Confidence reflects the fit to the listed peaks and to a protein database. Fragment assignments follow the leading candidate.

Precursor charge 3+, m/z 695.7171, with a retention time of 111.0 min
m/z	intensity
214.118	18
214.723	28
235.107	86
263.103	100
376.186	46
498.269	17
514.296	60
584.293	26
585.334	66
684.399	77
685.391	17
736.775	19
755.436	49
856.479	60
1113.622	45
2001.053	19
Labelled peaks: y4 at 514.296 | y5 at 585.334 | y6 at 684.399 | y7 at 755.436 | y8 at 856.479 | y10 at 1113.622 | b2 at 263.103 | b3 at 376.186 | a2 at 235.107 | internal GGV at 214.118
Best match: DFLAGGVAAAVSK[+42.0106]TAVAPIER, probability 0.90
Chemical formula: C93H153N25O29
Calculated mass: 2084.1266 Da
Backbone bonds with an ion: 8 of 20
Protein's organism: Homo sapiens

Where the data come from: The sample comes from Homo sapiens. Conditions of this sample: strain: HepG2; material: cells; health: hepatoblastoma; genotype: wild type; extract: lysine acetylation peptide enrichment (pan anti-Kac). The peptides come from proteins digested with trypsin. How were the spectra acquired? On Q Exactive HF, using HCD.